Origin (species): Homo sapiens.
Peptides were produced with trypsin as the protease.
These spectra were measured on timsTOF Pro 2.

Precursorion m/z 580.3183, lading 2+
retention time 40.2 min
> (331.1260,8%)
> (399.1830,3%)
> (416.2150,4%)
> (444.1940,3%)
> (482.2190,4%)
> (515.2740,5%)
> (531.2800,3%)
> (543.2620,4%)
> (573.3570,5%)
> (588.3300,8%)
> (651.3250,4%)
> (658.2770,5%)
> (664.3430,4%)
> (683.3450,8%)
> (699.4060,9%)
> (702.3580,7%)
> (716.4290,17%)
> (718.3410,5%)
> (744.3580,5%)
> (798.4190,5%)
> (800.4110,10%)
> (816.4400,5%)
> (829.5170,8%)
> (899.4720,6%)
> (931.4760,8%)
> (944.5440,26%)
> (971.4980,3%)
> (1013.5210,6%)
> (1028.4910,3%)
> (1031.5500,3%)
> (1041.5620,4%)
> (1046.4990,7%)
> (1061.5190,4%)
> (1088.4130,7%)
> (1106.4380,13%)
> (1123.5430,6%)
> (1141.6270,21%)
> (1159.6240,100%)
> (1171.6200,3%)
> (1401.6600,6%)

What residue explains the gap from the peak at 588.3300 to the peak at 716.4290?
The spacing of 128.0990 matches lysine (K), whose residue mass is 128.0950.

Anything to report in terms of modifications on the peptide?
Nope.

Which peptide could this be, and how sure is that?
TNDLKEVVNK, probability 99%

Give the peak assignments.
331.1260 -> b3 | 588.3300 -> y5 | 683.3450 -> b6-H2O | 699.4060 -> y6-NH3 | 716.4290 -> y6 | 800.4110 -> b7 | 829.5170 -> y7 | 899.4720 -> b8 | 944.5440 -> y8 | 1013.5210 -> b9 | 1041.5620 -> y9-NH3 | 1159.6240 -> precursor

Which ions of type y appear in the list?
y5, y6, y7 and y8.